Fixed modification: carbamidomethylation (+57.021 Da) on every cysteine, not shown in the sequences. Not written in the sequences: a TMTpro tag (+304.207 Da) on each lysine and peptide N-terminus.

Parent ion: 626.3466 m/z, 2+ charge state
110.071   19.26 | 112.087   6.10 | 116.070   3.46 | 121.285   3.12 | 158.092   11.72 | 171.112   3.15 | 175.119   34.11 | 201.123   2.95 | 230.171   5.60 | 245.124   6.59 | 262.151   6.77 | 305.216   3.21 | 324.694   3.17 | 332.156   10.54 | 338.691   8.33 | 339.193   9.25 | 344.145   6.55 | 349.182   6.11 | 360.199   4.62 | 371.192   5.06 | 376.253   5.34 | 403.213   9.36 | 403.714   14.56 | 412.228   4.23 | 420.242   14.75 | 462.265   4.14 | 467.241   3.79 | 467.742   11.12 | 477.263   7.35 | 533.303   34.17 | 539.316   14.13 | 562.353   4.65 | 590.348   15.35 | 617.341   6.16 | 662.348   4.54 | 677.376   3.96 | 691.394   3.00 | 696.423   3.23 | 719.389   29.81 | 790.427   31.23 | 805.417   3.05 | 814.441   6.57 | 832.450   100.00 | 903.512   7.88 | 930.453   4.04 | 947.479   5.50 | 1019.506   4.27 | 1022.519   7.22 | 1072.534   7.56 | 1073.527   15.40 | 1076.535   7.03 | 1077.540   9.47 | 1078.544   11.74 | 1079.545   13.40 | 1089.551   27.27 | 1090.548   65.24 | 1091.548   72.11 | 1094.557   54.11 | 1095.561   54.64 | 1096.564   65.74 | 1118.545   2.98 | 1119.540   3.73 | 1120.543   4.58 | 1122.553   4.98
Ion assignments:
ion	m/z
y1+ +R	175.119
y2+ +S	262.151
y3+ +S	349.182
y4+ +L	462.265
y5+ +A	533.303
y6+ +E	662.348
y8+ +GI	832.450
b1+ +D	420.242
b2+ +G	477.263
b3+ +I	590.348
b4+ +E	719.389
b5+ +A	790.427
b6+ +L	903.512
y1-NH3+	158.092
y2-NH3+	245.124
y3-NH3+	332.156
y8-H2O+	814.441
a3+	562.353
a4+	691.394
parent-H2O++	617.341
int. GIEA	371.192
Imm-R-NH3	112.087
intact tag	305.216
Suggested sequence: DGIEALSSR
Probability correct: 0.99
Alternative assignments: none in contention
PTMs: only the fixed ones
Elemental formula: C46[13C]7H91N13[15N]2O19
Theoretical neutral mass: 1250.6791 Da
Bond coverage: 8 of 8
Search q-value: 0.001

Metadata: Organism of origin: Homo sapiens. Sample details: material: cells. The proteins were cleaved with trypsin. The fragmentation method was HCD.